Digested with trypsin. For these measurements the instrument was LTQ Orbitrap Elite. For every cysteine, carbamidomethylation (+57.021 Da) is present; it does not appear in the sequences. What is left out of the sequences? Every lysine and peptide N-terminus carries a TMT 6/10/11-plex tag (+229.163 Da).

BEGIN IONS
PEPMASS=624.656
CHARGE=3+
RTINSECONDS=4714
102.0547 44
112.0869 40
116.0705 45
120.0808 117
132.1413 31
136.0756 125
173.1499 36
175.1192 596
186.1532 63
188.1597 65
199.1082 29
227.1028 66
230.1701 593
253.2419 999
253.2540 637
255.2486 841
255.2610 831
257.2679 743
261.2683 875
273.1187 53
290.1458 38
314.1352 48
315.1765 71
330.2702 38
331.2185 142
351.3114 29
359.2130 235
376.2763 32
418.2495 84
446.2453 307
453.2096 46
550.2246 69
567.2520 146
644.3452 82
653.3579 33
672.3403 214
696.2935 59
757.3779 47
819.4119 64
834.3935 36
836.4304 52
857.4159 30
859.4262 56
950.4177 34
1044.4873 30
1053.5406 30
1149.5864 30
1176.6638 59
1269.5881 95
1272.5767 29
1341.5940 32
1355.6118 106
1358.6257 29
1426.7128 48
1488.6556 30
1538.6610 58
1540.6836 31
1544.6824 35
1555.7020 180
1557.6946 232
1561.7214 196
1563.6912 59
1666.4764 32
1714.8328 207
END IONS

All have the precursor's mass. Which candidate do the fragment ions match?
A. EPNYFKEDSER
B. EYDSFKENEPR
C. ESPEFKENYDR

The answer is C, ESPEFKENYDR.

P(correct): 0.99
Ions assigned: 102.05 = Imm-E | 112.09 = Imm-R-NH3 | 120.08 = Imm-F | 136.08 = Imm-Y | 175.12 = y1+ | 230.17 = intact tag | 273.12 = y2-NH3+ | 290.15 = y2+ | 314.14 = int SPE | 331.22 = a1+ | 359.21 = b1+ | 418.25 = a2+ | 446.25 = b2+ | 453.21 = y3+ | 550.22 = y4-NH3+ | 567.25 = y4+ | 644.35 = a4+ | 653.36 = b7++ | 672.34 = b4+ | 696.29 = y5+ | 757.38 = y10++ | 819.41 = b5+ | 1176.66 = b6+ | 1426.71 = y9+